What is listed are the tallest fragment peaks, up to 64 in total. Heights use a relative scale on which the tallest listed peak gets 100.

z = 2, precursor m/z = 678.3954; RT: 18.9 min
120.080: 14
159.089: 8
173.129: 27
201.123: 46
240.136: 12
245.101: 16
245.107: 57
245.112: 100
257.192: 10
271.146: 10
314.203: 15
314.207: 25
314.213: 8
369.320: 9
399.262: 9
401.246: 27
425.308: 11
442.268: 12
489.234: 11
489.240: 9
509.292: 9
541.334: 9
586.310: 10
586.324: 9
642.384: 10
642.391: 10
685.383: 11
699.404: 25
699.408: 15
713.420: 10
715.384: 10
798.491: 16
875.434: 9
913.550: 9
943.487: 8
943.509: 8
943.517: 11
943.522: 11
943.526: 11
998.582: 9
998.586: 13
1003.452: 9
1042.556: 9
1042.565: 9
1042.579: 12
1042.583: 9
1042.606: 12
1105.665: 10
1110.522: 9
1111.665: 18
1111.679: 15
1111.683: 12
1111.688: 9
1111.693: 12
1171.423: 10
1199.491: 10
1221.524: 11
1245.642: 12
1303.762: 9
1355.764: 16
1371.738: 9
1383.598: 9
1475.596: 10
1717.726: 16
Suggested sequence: TVIVGTVKAELPE [99%]
PTMs: none; Chemical formula: C61H106N14O20; Mass error: +4.0 ppm; Explained intensity: 30%
Peak labels: 245.112 y2, 201.123 b2, 173.129 a2, 314.207 b3, 1355.764 precursor, 1111.679 b11, 998.586 b10, 442.268 int KAEL, 1042.579 y10, 943.509 y9

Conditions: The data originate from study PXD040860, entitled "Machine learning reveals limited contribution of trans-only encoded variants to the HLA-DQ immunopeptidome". Derived from Homo sapiens. Protease treatment was omitted before the peptides were measured. MS/MS acquired on TripleTOF 5600.